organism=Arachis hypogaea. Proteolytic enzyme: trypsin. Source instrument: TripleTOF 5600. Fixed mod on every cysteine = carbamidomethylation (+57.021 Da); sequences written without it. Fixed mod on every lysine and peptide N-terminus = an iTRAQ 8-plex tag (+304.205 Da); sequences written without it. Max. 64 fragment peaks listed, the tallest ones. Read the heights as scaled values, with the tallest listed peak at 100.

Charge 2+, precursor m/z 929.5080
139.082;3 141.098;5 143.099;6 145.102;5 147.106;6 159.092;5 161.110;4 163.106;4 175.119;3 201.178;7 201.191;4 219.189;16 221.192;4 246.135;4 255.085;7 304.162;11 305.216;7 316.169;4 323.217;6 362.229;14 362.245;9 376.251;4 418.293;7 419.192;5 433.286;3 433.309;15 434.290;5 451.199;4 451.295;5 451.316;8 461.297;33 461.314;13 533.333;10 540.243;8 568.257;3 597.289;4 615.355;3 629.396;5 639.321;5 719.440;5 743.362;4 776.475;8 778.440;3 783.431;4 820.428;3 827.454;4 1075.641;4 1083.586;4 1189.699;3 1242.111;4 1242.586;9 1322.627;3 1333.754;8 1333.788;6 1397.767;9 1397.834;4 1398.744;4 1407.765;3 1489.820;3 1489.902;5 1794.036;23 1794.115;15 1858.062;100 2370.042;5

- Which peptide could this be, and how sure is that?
  - GVPAFWLNAM(+15.99)K (0.99)

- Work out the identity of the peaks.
  y1+ = 451.316; y4+ = 783.431; y9+ = 1397.767; b1+ = 362.229; b2+ = 461.297; b4+ = 629.396; b5+ = 776.475; b7+ = 1075.641; b10+ = 1407.765; y1-NH3+ = 434.290; y4-CH4SO+ = 719.440; a2+ = 433.309; parent+ = 1858.062; internal PAF = 316.169; imm W = 159.092; cleaved tag = 305.216